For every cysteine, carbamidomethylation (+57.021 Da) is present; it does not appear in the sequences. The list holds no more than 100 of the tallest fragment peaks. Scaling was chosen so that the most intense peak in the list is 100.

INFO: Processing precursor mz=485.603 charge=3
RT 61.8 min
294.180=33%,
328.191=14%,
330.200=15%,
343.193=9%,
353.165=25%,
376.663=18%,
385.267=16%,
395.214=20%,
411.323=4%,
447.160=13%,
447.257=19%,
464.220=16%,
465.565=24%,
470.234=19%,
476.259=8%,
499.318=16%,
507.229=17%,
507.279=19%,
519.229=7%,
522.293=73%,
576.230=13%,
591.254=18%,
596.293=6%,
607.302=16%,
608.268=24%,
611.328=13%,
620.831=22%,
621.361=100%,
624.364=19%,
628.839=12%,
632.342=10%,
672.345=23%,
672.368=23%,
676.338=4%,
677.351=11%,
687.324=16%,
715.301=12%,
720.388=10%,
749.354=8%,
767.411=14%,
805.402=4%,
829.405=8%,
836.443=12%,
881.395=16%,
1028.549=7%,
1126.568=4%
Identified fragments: y2 (294.18) | y4 (522.29) | b5 (607.30) | y5 (621.36) | y9 (1126.57)
Candidate: IKSYDNIVIDFK
Certainty: good, 90%
Modified residues: none
Formula: C68H107N15O20
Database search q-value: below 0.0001
Residues the ladder does not order: I1-S3, Y4-D5, N6-I7, I9-D10, F11-K12

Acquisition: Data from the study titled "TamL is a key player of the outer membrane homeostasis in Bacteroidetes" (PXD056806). Sample from Flavobacterium johnsoniae. Sample details: medium: CYE medium. Enzymatic digestion was performed using trypsin. What were the spectra measured on? timsTOF Pro.